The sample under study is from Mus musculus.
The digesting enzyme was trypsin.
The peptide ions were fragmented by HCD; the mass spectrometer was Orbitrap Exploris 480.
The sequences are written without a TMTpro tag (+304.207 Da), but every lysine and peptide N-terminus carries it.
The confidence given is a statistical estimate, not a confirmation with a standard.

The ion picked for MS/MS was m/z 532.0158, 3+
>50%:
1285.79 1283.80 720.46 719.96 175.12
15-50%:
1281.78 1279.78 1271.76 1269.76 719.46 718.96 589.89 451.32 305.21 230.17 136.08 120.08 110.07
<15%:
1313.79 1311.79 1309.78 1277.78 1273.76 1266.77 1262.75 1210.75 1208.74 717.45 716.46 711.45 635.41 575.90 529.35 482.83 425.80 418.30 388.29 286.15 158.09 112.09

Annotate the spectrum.
175.12 y1 +R; 529.35 y4 +ILQ; 418.30 b1 +I; 425.80 b2++ +K; 482.83 b3++ +N; 589.89 b5++ +TI; 158.09 y1-NH3; 286.15 y2-NH3; 112.09 imm R-NH3; 305.21 tag ion

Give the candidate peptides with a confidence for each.
IKNTILQR
Chance of being right: 99%

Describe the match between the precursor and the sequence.
Calculated m/z: 532.0147; error: +2.0 ppm.

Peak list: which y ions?
y1 and y4.

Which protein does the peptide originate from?
Trifunctional purine biosynthetic protein adenosine-3 (Gart, Q64737), residues 250 to 257.

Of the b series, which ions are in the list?
b1, b2, b3 and b5.